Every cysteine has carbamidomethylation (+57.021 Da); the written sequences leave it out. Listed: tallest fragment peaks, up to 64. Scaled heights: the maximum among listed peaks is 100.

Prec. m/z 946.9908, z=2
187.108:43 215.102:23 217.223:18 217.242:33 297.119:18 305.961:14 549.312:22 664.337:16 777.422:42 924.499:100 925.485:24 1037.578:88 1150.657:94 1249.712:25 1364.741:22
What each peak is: 549.312: y4; 664.337: y5 +D; 777.422: y6 +I; 924.499: y7 +F; 1037.578: y8 +L; 1150.657: y9 +L; 1249.712: y10 +V; 1364.741: y11 +D; 215.102: b2 +DV; 187.108: a2
Proposed peptide: DVEGQDVLLFIDNIFR 99%
PTMs: none | Calculated mass: 1891.9680 Da | Mass error: -0.5 ppm | Backbone bonds with an ion: 9 of 15 | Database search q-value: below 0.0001 | Source protein: ATP synthase subunit beta (atpD, P95789) | Location: 238-253 | Organism: Streptococcus mutans

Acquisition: This sample is of Streptococcus mutans serotype C origin. Sample details: material: cytoplasmic membrane; medium: Terleckyj defined medium; genotype: sfp deletion. The enzyme used for digestion was trypsin. Measured on Q Exactive HF.